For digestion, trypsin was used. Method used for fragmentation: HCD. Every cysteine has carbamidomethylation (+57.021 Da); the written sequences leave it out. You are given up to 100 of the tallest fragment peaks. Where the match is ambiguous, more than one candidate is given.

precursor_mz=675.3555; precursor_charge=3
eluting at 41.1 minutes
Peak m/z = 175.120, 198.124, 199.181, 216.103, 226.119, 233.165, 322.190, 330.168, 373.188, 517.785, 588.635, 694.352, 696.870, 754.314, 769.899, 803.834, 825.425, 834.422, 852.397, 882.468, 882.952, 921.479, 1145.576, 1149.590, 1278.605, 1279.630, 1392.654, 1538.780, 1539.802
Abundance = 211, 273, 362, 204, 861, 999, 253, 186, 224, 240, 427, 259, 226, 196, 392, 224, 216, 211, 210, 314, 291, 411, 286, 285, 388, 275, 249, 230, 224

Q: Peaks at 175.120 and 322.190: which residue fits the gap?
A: The spacing of 147.070 matches phenylalanine (F), whose residue mass is 147.068.

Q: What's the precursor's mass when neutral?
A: The m/z less the proton mass (1.00728), all multiplied by 3, is 2023.045 Da.

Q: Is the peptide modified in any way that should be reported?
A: No, none.

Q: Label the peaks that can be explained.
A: 175.120: y1, 226.119: y3^2+, 233.165: a2, 322.190: y2, 373.188: internal PQF, 517.785: y8^2+, 588.635: y14^3+, 694.352: y5, 769.899: y12^2+, 921.479: y7, 1149.590: y9, 1538.780: y12

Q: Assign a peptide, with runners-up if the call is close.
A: FIPQFIEDLNLKDEFR
Confidence: confident